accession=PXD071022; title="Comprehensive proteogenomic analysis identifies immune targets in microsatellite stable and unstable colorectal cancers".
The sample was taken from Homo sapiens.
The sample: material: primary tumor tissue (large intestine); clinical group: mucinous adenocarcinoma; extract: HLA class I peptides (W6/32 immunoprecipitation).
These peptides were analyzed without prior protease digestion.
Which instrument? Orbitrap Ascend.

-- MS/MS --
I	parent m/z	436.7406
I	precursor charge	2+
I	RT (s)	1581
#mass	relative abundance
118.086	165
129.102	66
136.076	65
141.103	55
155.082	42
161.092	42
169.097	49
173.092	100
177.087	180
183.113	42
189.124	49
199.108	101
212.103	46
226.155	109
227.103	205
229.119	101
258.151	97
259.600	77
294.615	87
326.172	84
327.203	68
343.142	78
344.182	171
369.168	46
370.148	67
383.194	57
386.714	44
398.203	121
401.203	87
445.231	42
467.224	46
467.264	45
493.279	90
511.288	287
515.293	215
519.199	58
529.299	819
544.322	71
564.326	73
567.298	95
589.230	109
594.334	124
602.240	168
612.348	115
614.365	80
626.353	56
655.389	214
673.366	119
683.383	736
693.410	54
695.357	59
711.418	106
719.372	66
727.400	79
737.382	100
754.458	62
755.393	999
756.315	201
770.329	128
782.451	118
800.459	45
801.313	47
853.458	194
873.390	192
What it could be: {"KPTTTPEV": "99%"}
Precursor mass error: +1.8 ppm; Bond coverage: 6 of 7; Organism: Homo sapiens; Stretches of unproven order: K1-P2
Assignments:
y1 118.086
y3 344.182
y4 445.231
b2 226.155
b3 327.203
b5 529.299
b6 626.353
b7 755.393
y2-H2O 229.119
y3-H2O 326.172
b5-H2O 511.288
b7-H2O 737.382
a7 727.400
int PTTT 401.203